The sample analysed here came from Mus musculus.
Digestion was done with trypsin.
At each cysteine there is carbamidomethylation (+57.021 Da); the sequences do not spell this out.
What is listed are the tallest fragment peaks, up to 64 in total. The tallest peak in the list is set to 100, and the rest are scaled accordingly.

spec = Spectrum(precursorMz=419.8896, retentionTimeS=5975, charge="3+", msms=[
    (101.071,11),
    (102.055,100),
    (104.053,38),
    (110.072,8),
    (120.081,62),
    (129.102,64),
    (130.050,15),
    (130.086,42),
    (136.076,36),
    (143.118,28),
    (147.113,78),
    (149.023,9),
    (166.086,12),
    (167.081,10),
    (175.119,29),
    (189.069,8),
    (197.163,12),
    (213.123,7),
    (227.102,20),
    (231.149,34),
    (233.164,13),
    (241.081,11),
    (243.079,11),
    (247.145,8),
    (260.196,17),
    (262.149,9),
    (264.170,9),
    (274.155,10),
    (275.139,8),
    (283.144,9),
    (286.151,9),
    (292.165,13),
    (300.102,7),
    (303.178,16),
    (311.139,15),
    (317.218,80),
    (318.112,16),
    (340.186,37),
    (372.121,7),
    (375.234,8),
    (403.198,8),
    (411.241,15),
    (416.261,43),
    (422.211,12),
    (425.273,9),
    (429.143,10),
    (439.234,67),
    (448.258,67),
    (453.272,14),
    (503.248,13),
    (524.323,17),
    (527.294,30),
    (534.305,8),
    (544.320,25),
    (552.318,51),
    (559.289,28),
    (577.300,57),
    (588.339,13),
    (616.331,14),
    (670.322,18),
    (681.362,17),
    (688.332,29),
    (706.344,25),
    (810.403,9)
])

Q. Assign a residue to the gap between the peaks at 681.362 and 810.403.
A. The distance between the peaks is 129.041, which fits the residue mass of glutamate (E), 129.043.

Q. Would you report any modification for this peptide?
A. None.

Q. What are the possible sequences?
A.
1) KYFLEEMGIK (high)

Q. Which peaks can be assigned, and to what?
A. 102.055 = immonium E, 104.053 = immonium M, 120.081 = immonium F, 129.102 = y1-H2O, 130.086 = y1-NH3, 136.076 = immonium Y, 147.113 = y1, 189.069 = internal MG, 260.196 = y2, 264.170 = a2, 274.155 = b2-H2O, 275.139 = b2-NH3, 283.144 = internal YF-CO, 292.165 = b2, 300.102 = internal EMG-H2O, 311.139 = internal YF, 317.218 = y3, 318.112 = internal EMG, 411.241 = a3, 422.211 = b3-NH3, 439.234 = b3, 448.258 = y4, 524.323 = a4, 534.305 = b4-H2O, 552.318 = b4, 559.289 = y5-H2O, 577.300 = y5, 681.362 = b5, 688.332 = y6-H2O, 706.344 = y6, 810.403 = b6
Looks chimeric with: LPEIYVQLQR/3 at m/z 420.24, with 175.119 = y1, 303.178 = y2, 340.186 = b3, 416.261 = y3, 453.272 = b4, 544.320 = y4, 616.331 = b5